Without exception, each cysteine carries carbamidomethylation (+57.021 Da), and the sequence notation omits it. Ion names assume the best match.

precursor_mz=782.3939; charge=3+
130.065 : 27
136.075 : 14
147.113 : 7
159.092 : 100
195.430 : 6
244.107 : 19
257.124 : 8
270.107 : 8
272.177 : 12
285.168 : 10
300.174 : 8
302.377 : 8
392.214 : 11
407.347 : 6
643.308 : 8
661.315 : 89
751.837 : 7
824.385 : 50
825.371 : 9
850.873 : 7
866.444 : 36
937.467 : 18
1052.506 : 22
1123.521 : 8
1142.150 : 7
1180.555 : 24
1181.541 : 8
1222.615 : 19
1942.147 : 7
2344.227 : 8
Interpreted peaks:
136.08  imm(Y)
147.11  y1
159.09  imm(W)
244.11  internal GW
285.17  b2
643.31  y7-H2O
661.32  y7
824.39  y8
866.44  b8
937.47  y9
1123.52  y10
1180.56  y11
1222.62  b11
Proposed peptides: {"QRPGQGLEWIGWIYPGSGN(+0.98)TK": "70%"}
Precursor neutral mass: 2344.160 Da

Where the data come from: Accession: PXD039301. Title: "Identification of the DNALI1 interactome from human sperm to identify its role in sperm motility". The material is from Homo sapiens. Recorded for this sample: material: sperm; treatment: anti-DNALI1 immunoprecipitation; extract: immunoprecipitate, in-gel digest. The protein sample was treated with trypsin for digestion. Source instrument: Orbitrap Fusion. Fragment m/z values are singly charged equivalents where a charge could be assigned, and as recorded otherwise.